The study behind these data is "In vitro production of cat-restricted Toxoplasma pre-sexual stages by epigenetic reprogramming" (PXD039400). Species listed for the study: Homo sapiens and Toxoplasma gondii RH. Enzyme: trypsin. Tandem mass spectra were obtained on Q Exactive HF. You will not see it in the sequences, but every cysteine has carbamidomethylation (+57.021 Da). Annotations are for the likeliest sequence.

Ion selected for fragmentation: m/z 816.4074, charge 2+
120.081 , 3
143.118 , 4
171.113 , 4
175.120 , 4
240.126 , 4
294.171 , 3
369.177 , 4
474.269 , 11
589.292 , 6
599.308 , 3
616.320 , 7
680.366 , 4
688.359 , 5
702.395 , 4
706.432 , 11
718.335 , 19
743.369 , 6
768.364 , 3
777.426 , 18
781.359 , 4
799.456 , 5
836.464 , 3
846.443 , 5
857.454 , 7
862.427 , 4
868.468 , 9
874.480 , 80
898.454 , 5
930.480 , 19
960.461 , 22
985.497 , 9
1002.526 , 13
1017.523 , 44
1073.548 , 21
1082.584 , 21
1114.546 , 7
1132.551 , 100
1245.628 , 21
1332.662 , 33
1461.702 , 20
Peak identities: a2 at 143.12; b2 at 171.11; y1 at 175.12; b4-H2O at 369.18; y4 at 474.27; y5 at 589.29; y6 at 718.34; y8 at 930.48; y9 at 1017.52; y10-H2O at 1114.55; y10 at 1132.55; y11 at 1245.63; y12 at 1332.66; y13 at 1461.70
Assignment: AVESIDSLVEDAVER
Estimated confidence: 90%
Other possibilities: none close
Mods: none | Chemical formula: C68H114N18O28 | Calculated mass: 1630.8050 Da | Precursor error: -2.9 ppm | Backbone bonds with an ion: 10 of 14 | Observed mass: 1630.800 Da